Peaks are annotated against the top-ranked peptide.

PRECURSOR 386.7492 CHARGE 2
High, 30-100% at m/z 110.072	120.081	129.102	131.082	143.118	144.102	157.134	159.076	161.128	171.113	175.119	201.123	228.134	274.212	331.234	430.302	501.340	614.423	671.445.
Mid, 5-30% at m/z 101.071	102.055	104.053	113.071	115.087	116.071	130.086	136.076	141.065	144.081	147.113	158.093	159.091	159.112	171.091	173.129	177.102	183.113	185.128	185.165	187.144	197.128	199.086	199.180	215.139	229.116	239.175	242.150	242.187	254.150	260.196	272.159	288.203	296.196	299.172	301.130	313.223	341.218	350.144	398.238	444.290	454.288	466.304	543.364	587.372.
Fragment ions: {"147.113": "y1 +K", "260.196": "y2 +L", "331.234": "y3 +A", "430.302": "y4 +V", "614.423": "y6 +AL", "671.445": "y7 +G", "159.076": "b2 +TG", "129.102": "y1-H2O", "130.086": "y1-NH3", "242.187": "y2-H2O", "313.223": "y3-H2O", "141.065": "b2-H2O", "131.082": "a2", "242.150": "int GAL", "341.218": "int GALV"}
Candidates:
1) TGALVALK - 80%
2) TGLAVALK - 20%
Two adjacent residues could be the other way round.

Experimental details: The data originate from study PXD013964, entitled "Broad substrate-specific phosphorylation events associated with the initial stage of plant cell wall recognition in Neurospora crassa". Organism of origin: Neurospora crassa. Recorded for this sample: strain: FGSC 2489; genotype: wild type; medium: Vogel's salts, pre-grown on 2% sucrose; treatment: glucomannodextrins; dose: 2 mM; time: 2 minute. enzyme=trypsin. Analysis was carried out on Q Exactive.